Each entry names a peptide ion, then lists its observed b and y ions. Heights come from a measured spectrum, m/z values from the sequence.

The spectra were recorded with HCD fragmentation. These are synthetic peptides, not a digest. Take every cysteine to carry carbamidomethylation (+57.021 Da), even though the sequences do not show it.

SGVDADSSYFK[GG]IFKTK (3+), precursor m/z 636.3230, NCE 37
145.061 ... 56 [b2]
147.113 ... 47 [y1]
244.129 ... 33 [b3]
248.160 ... 100 [y2]
359.156 ... 15 [b4]
376.255 ... 66 [y3]
439.777 ... 7 [y6²⁺]
513.311 ... 16 [y7²⁺]
523.324 ... 91 [y4]
545.220 ... 5 [b6]
594.842 ... 12 [y8²⁺]
638.358 ... 20 [y9²⁺]
681.874 ... 39 [y10²⁺]
739.388 ... 27 [y11²⁺]
774.906 ... 24 [y12²⁺]
832.420 ... 35 [y13²⁺]
878.546 ... 65 [y6]
1025.614 ... 91 [y7]
1188.678 ... 41 [y8]
1275.710 ... 27 [y9]
1362.742 ... 17 [y10]
1477.769 ... 10 [y11]

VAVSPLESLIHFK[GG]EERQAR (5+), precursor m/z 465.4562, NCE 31
171.113 ... 12 [b2]
175.119 ... 3 [y1]
265.662 ... 3 [y4²⁺]
270.181 ... 9 [b3]
330.183 ... 11 [y5²⁺]
357.213 ... 25 [b4]
374.215 ... 1 [y3]
394.704 ... 2 [y6²⁺]
438.894 ... 34 [y9³⁺]
454.266 ... 23 [b5]
476.588 ... 21 [y10³⁺]
514.283 ... 13 [y11³⁺]
515.773 ... 10 [y7²⁺]
530.316 ... 2 [y4]
543.294 ... 45 [y12³⁺]
567.350 ... 5 [b6]
586.308 ... 31 [y13³⁺]
589.307 ... 46 [y8²⁺]
624.003 ... 5 [y14³⁺]
650.686 ... 2 [b16³⁺]
656.353 ... 6 [y15³⁺]
657.837 ... 100 [y9²⁺]
685.364 ... 3 [y16³⁺]
714.379 ... 41 [y10²⁺]
770.921 ... 14 [y11²⁺]
814.437 ... 14 [y12²⁺]
878.958 ... 8 [y13²⁺]
935.500 ... 3 [y14²⁺]

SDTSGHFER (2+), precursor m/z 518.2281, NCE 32
175.119 ... 35 [y1]
203.066 ... 59 [b2]
294.648 ... 32 [y4²⁺]
304.114 ... 19 [b3]
304.162 ... 15 [y2]
323.159 ... 35 [y5²⁺]
366.675 ... 46 [y6²⁺]
417.199 ... 100 [y7²⁺]
451.230 ... 56 [y3]
474.712 ... 34 [y8²⁺]
585.226 ... 5 [b6]
588.289 ... 40 [y4]
645.310 ... 87 [y5]
732.342 ... 98 [y6]
833.390 ... 70 [y7]

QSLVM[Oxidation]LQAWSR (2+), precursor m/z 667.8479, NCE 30
175.119 ... 16 [y1]
216.098 ... 26 [b2]
262.151 ... 28 [y2]
329.182 ... 36 [b3]
428.250 ... 11 [b4]
448.230 ... 28 [y3]
454.226 ... 10 [y7²⁺]
503.761 ... 20 [y8²⁺]
519.267 ... 54 [y4]
560.303 ... 4 [y9²⁺]
647.326 ... 69 [y5]
760.410 ... 76 [y6]
907.445 ... 100 [y7]
1006.514 ... 55 [y8]
1119.598 ... 28 [y9]
1206.630 ... 11 [y10]

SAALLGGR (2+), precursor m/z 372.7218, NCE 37
159.076 ... 100 [b2]
175.119 ... 35 [y1]
230.114 ... 47 [b3]
232.140 ... 5 [y2]
289.162 ... 55 [y3]
402.246 ... 78 [y4]
515.330 ... 35 [y5]
586.367 ... 41 [y6]
657.404 ... 2 [y7]

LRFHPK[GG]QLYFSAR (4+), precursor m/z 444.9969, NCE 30
175.119 ... 17 [y1]
240.632 ... 6 [y4²⁺]
246.156 ... 10 [y2]
270.192 ... 5 [b2]
277.664 ... 5 [b4²⁺]
333.188 ... 77 [y3]
447.259 ... 5 [b6²⁺]
480.257 ... 100 [y4]
482.266 ... 3 [b10³⁺]
511.288 ... 20 [b7²⁺]
554.320 ... 63 [b4]
567.830 ... 24 [b8²⁺]
612.330 ... 2 [y9²⁺]
643.320 ... 16 [y5]
649.362 ... 9 [b9²⁺]
651.373 ... 4 [b5]
893.510 ... 3 [b6]

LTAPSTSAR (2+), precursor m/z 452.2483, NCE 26
215.139 ... 26 [b2]
286.176 ... 1 [b3]
309.664 ... 86 [y6²⁺]
333.188 ... 2 [y3]
345.182 ... 50 [y7²⁺]
395.706 ... 2 [y8²⁺]
434.236 ... 4 [y4]
521.268 ... 14 [y5]
618.321 ... 100 [y6]
689.358 ... 59 [y7]
790.405 ... 16 [y8]

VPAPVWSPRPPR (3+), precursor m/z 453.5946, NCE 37
175.119 ... 6 [y1]
197.128 ... 16 [b2]
268.166 ... 3 [b3]
311.693 ... 3 [y5²⁺]
355.209 ... 3 [y6²⁺]
365.218 ... 2 [b4]
369.224 ... 10 [y3]
448.248 ... 24 [y7²⁺]
497.783 ... 19 [y8²⁺]
546.309 ... 100 [y9²⁺]
581.828 ... 35 [y10²⁺]
622.378 ... 5 [y5]
630.354 ... 11 [y11²⁺]
709.410 ... 5 [y6]
895.490 ... 6 [y7]
994.558 ... 2 [y8]
1091.611 ... 1 [y9]

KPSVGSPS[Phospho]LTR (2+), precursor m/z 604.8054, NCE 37
175.119 ... 43 [y1]
226.155 ... 75 [b2]
276.167 ... 8 [y2]
313.187 ... 7 [b3]
389.251 ... 15 [y3]
412.255 ... 11 [b4]
556.309 ... 100 [b6]
797.355 ... 7 [y7]
896.424 ... 5 [y8]
1080.509 ... 6 [y10]